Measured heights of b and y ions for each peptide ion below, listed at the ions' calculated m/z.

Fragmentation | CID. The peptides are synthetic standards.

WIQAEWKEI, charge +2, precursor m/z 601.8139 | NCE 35
m/z 261.145 I 70 (y(2))
m/z 300.171 I 190 (b(2))
m/z 352.684 I 10 (y(5)²⁺)
m/z 389.239 I 200 (y(3))
m/z 428.229 I 120 (b(3))
m/z 452.232 I 140 (y(7)²⁺)
m/z 471.745 I 80 (b(7)²⁺)
m/z 499.266 I 80 (b(4))
m/z 536.267 I 999 (b(8)²⁺)
m/z 575.319 I 280 (y(4))
m/z 628.309 I 130 (b(5))
m/z 704.361 I 70 (y(5))
m/z 775.398 I 230 (y(6))
m/z 814.388 I 150 (b(6))
m/z 903.457 I 480 (y(7))
m/z 942.483 I 140 (b(7))
m/z 1016.541 I 20 (y(8))
m/z 1071.526 I 210 (b(8))

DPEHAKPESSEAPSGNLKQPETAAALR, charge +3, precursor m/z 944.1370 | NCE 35
m/z 550.226 I 91 (b(5))
m/z 602.362 I 45 (y(6))
m/z 678.321 I 45 (b(6))
m/z 776.926 I 182 (y(15)²⁺)
m/z 812.444 I 227 (y(16)²⁺)
m/z 817.358 I 45 (b(16)²⁺)
m/z 828.457 I 500 (y(8))
m/z 873.900 I 272 (b(17)²⁺)
m/z 956.516 I 227 (y(9))
m/z 963.998 I 91 (y(19)²⁺)
m/z 1001.977 I 91 (b(19)²⁺)
m/z 1077.045 I 999 (y(21)²⁺)
m/z 1078.480 I 454 (b(10))
m/z 1084.611 I 91 (y(10))
m/z 1141.093 I 272 (y(22)²⁺)
m/z 1176.611 I 182 (y(23)²⁺)
m/z 1207.523 I 45 (b(11))
m/z 1245.141 I 91 (y(24)²⁺)
m/z 1278.560 I 91 (b(12))

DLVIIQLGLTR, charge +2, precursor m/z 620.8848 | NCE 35
m/z 175.119 I 23 (y(1))
m/z 229.118 I 276 (b(2))
m/z 276.167 I 207 (y(2))
m/z 328.187 I 655 (b(3))
m/z 344.211 I 23 (y(6)²⁺)
m/z 389.251 I 632 (y(3))
m/z 400.753 I 23 (y(7)²⁺)
m/z 441.271 I 517 (b(4))
m/z 446.272 I 999 (y(4))
m/z 457.295 I 57 (y(8)²⁺)
m/z 506.829 I 413 (y(9)²⁺)
m/z 554.355 I 448 (b(5))
m/z 559.356 I 402 (y(5))
m/z 563.371 I 69 (y(10)²⁺)
m/z 682.413 I 230 (b(6))
m/z 687.415 I 597 (y(6))
m/z 795.497 I 758 (b(7))
m/z 800.499 I 976 (y(7))
m/z 852.519 I 494 (b(8))
m/z 913.583 I 999 (y(8))
m/z 965.603 I 253 (b(9))
m/z 1012.651 I 161 (y(9))
m/z 1066.651 I 103 (b(10))

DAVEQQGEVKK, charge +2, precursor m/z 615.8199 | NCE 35
m/z 187.071 I 110 (b(2))
m/z 275.208 I 140 (y(2))
m/z 286.140 I 200 (b(3))
m/z 374.276 I 180 (y(3))
m/z 408.732 I 50 (y(7)²⁺)
m/z 415.182 I 110 (b(4))
m/z 473.254 I 260 (y(8)²⁺)
m/z 503.319 I 60 (y(4))
m/z 522.788 I 549 (y(9)²⁺)
m/z 542.767 I 50 (b(10)²⁺)
m/z 543.241 I 80 (b(5))
m/z 558.306 I 999 (y(10)²⁺)
m/z 560.340 I 390 (y(5))
m/z 671.299 I 250 (b(6))
m/z 688.399 I 270 (y(6))
m/z 728.321 I 30 (b(7))
m/z 816.457 I 460 (y(7))
m/z 857.364 I 140 (b(8))
m/z 945.500 I 799 (y(8))
m/z 956.432 I 230 (b(9))
m/z 1044.568 I 100 (y(9))
m/z 1084.527 I 40 (b(10))

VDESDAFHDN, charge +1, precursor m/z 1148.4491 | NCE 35
m/z 385.147 I 160 (y(3))
m/z 532.215 I 130 (y(4))
m/z 603.252 I 130 (y(5))
m/z 617.241 I 20 (b(6))
m/z 718.279 I 20 (y(6))
m/z 764.310 I 80 (b(7))
m/z 805.311 I 140 (y(7))
m/z 901.369 I 500 (b(8))
m/z 934.354 I 390 (y(8))
m/z 1016.396 I 999 (b(9))
m/z 1049.381 I 40 (y(9))

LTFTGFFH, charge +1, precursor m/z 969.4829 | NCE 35
m/z 303.145 I 392 (y(2))
m/z 362.207 I 39 (b(3))
m/z 450.214 I 215 (y(3))
m/z 463.255 I 20 (b(4))
m/z 507.235 I 392 (y(4))
m/z 520.277 I 59 (b(5))
m/z 608.283 I 685 (y(5))
m/z 667.345 I 294 (b(6))
m/z 755.351 I 999 (y(6))
m/z 814.413 I 450 (b(7))
m/z 856.399 I 176 (y(7))

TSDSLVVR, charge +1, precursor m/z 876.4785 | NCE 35
m/z 373.256 I 10 (y(3))
m/z 486.340 I 50 (y(4))
m/z 504.230 I 30 (b(5))
m/z 573.372 I 999 (y(5))
m/z 603.298 I 50 (b(6))
m/z 688.399 I 50 (y(6))
m/z 702.367 I 10 (b(7))

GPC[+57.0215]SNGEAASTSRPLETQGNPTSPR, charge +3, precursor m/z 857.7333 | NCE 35
m/z 272.172 I 30 (y(2))
m/z 315.112 I 70 (b(3))
m/z 359.204 I 40 (y(3))
m/z 402.144 I 40 (b(4))
m/z 460.251 I 40 (y(4))
m/z 479.241 I 20 (y(9)²⁺)
m/z 516.187 I 90 (b(5))
m/z 543.762 I 10 (y(10)²⁺)
m/z 557.304 I 180 (y(5))
m/z 573.209 I 20 (b(6))
m/z 638.273 I 60 (b(13)²⁺)
m/z 648.831 I 90 (y(12)²⁺)
m/z 671.347 I 90 (y(6))
m/z 686.799 I 90 (b(14)²⁺)
m/z 702.251 I 70 (b(7))
m/z 726.881 I 70 (y(13)²⁺)
m/z 728.369 I 240 (y(7))
m/z 743.341 I 70 (b(15)²⁺)
m/z 770.397 I 290 (y(14)²⁺)
m/z 773.288 I 50 (b(8))
m/z 807.862 I 130 (b(16)²⁺)
m/z 820.921 I 360 (y(15)²⁺)
m/z 844.325 I 80 (b(9))
m/z 864.437 I 60 (y(16)²⁺)
m/z 899.956 I 799 (y(17)²⁺)
m/z 922.416 I 50 (b(18)²⁺)
m/z 931.357 I 30 (b(10))
m/z 935.474 I 969 (y(18)²⁺)
m/z 950.926 I 20 (b(19)²⁺)
m/z 957.475 I 170 (y(9))
m/z 999.996 I 350 (y(19)²⁺)
m/z 1007.948 I 30 (b(20)²⁺)
m/z 1028.506 I 999 (y(20)²⁺)
m/z 1032.405 I 20 (b(11))
m/z 1056.474 I 40 (b(21)²⁺)
m/z 1085.528 I 450 (y(21)²⁺)
m/z 1086.517 I 340 (y(10))
m/z 1106.998 I 20 (b(22)²⁺)
m/z 1129.044 I 759 (y(22)²⁺)
m/z 1150.514 I 40 (b(23)²⁺)
m/z 1199.601 I 40 (y(11))
m/z 1209.059 I 350 (y(23)²⁺)
m/z 1257.586 I 10 (y(24)²⁺)
m/z 1275.538 I 30 (b(13))
m/z 1296.654 I 110 (y(12))

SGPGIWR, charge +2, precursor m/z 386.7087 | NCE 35
m/z 145.061 I 10 (b(2))
m/z 175.119 I 10 (y(1))
m/z 299.135 I 20 (b(4))
m/z 314.682 I 999 (y(5)²⁺)
m/z 343.193 I 40 (y(6)²⁺)
m/z 361.198 I 110 (y(2))
m/z 412.219 I 70 (b(5))
m/z 474.282 I 30 (y(3))
m/z 531.304 I 40 (y(4))
m/z 598.298 I 10 (b(6))
m/z 628.357 I 50 (y(5))

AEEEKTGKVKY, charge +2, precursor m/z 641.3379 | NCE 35
m/z 201.087 I 30 (b(2))
m/z 310.176 I 110 (y(2))
m/z 330.130 I 40 (b(3))
m/z 409.245 I 40 (y(3))
m/z 412.255 I 20 (y(7)²⁺)
m/z 437.219 I 20 (b(8)²⁺)
m/z 459.172 I 80 (b(4))
m/z 476.777 I 50 (y(8)²⁺)
m/z 486.753 I 30 (b(9)²⁺)
m/z 537.340 I 20 (y(4))
m/z 541.298 I 180 (y(9)²⁺)
m/z 550.801 I 999 (b(10)²⁺)
m/z 587.267 I 50 (b(5))
m/z 594.361 I 90 (y(5))
m/z 605.819 I 30 (y(10)²⁺)
m/z 688.315 I 50 (b(6))
m/z 695.409 I 150 (y(6))
m/z 745.336 I 30 (b(7))
m/z 823.504 I 110 (y(7))
m/z 873.431 I 100 (b(8))
m/z 952.546 I 70 (y(8))
m/z 972.500 I 250 (b(9))
m/z 1081.589 I 40 (y(9))

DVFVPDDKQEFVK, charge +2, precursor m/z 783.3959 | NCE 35
m/z 362.171 I 280 (b(3))
m/z 393.250 I 20 (y(3))
m/z 447.240 I 10 (y(7)²⁺)
m/z 461.239 I 70 (b(4))
m/z 522.292 I 10 (y(4))
m/z 553.280 I 300 (y(9)²⁺)
m/z 602.814 I 140 (y(10)²⁺)
m/z 650.351 I 20 (y(5))
m/z 660.809 I 20 (b(11)²⁺)
m/z 676.348 I 160 (y(11)²⁺)
m/z 725.882 I 80 (y(12)²⁺)
m/z 893.473 I 40 (y(7))
m/z 1008.500 I 20 (y(8))
m/z 1105.552 I 999 (y(9))
m/z 1173.542 I 30 (b(10))
m/z 1204.621 I 50 (y(10))
m/z 1320.611 I 20 (b(11))
m/z 1351.689 I 20 (y(11))
m/z 1419.679 I 30 (b(12))

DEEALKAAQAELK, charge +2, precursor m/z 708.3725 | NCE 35
m/z 245.077 I 134 (b(2))
m/z 260.197 I 195 (y(2))
m/z 330.190 I 24 (y(6)²⁺)
m/z 343.671 I 97 (b(6)²⁺)
m/z 365.708 I 24 (y(7)²⁺)
m/z 374.119 I 183 (b(3))
m/z 379.190 I 24 (b(7)²⁺)
m/z 389.239 I 73 (y(3))
m/z 414.709 I 73 (b(8)²⁺)
m/z 429.756 I 49 (y(8)²⁺)
m/z 445.157 I 524 (b(4))
m/z 460.277 I 158 (y(4))
m/z 478.738 I 24 (b(9)²⁺)
m/z 486.298 I 134 (y(9)²⁺)
m/z 514.256 I 37 (b(10)²⁺)
m/z 521.816 I 341 (y(10)²⁺)
m/z 558.241 I 292 (b(5))
m/z 578.778 I 97 (b(11)²⁺)
m/z 586.338 I 634 (y(11)²⁺)
m/z 588.335 I 122 (y(5))
m/z 635.320 I 37 (b(12)²⁺)
m/z 650.859 I 682 (y(12)²⁺)
m/z 659.372 I 439 (y(6))
m/z 686.336 I 256 (b(6))
m/z 730.409 I 999 (y(7))
m/z 757.373 I 207 (b(7))
m/z 828.410 I 134 (b(8))
m/z 858.504 I 926 (y(8))
m/z 956.468 I 110 (b(9))
m/z 971.588 I 353 (y(9))
m/z 1027.505 I 110 (b(10))
m/z 1042.625 I 171 (y(10))
m/z 1156.548 I 402 (b(11))
m/z 1171.668 I 61 (y(11))
m/z 1269.632 I 195 (b(12))